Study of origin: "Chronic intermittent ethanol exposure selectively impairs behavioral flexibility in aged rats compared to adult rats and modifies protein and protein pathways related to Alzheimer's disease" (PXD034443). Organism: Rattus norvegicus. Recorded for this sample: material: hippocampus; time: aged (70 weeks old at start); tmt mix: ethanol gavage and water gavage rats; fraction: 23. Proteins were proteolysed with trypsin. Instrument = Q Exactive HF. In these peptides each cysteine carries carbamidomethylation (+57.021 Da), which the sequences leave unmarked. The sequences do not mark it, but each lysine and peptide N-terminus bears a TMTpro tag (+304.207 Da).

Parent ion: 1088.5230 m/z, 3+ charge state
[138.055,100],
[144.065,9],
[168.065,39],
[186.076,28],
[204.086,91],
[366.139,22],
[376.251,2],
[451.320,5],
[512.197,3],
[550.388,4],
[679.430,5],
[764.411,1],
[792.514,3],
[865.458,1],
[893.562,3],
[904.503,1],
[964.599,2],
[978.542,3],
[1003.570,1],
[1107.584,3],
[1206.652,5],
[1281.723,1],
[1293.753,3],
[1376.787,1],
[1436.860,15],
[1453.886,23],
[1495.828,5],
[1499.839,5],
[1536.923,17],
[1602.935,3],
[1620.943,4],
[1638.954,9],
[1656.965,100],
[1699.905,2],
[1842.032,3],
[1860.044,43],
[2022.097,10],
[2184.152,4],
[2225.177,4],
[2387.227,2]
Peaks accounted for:
- 138.055: HexNAc fragment
- 144.065: HexNAc fragment
- 168.065: HexNAc-2H2O
- 186.076: HexNAc-H2O
- 204.086: HexNAc
- 366.139: HexHexNAc
- 376.251: b1
- 451.320: y1
- 512.197: HexHexNAcFuc
- 550.388: y2
- 679.430: y3
- 792.514: y4
- 893.562: y5
- 904.503: b6
- 964.599: y6
- 1003.570: b7
- 1453.886: Y0
- 1656.965: Y1
- 1860.044: Y2
- 2022.097: Y3
- 2184.152: Y4
Assignment: AN(+1809.67)ATIEVK (confidence 0.90)
Modified residues: an N-glycan of composition HexNAc5Hex4Fuc1 on N2
Elemental formula: C122[13C]14H229N17[15N]4O68
Monoisotopic mass: 3262.5458 Da
Precursor mass error: +0.4 ppm
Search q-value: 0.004
From protein: Neuroplastin (Nptn, P97546)
Location: 227-234
Protein's organism: Rattus norvegicus
Observed mass: 3262.547 Da